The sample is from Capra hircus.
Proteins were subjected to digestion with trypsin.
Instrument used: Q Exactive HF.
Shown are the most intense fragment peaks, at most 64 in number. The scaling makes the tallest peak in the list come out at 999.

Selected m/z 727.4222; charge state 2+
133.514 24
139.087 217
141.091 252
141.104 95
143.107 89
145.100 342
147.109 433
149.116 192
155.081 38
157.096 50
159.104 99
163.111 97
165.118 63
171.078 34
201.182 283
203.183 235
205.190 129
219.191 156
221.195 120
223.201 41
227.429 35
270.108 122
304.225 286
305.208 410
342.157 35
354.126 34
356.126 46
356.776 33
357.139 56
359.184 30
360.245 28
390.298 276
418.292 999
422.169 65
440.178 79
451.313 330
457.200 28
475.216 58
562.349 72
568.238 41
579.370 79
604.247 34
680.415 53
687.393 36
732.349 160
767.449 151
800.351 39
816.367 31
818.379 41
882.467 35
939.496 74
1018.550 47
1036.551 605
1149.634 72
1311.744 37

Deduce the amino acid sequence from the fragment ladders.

For the precursor at m/z 727.4222 in charge state 2+, the neutral mass is 1452.830 Da.

With water plus a proton (19.018) as the starting point, the y ladder from the C-terminus reads:
y1 451.313: +432.295 = K(+304.21)
y2 579.370: +128.057 = Q
y3 680.415: +101.045 = T
y4 767.449: +87.034 = S
y5 882.467: +115.018 = D
y6 939.496: +57.029 = G
y7 1036.551: +97.055 = P
Delta (MH+ - last y): 417.29 = L/I with the terminal +304.21

Reading from the N-terminal end, the b series starts at a proton (1.007):
b1 418.292: +417.285 = L/I with the terminal +304.21
b? 687.393: +269.101 = residues left unassigned

Spectrum assigned to [iTRAQ8plex]-IPGDSTQK[iTRAQ8plex] (calc. 1452.840 Da). The steps do not tell L from I, so the letters chosen there are not shown by the ladders.

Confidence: 99%
What each peak is: 305.208 = cleaved tag, 357.139 = internal-PGDS, 390.298 = a1, 418.292 = b1, 451.313 = y1, 562.349 = y2-NH3, 579.370 = y2, 680.415 = y3, 687.393 = b4, 767.449 = y4, 882.467 = y5, 939.496 = y6, 1036.551 = y7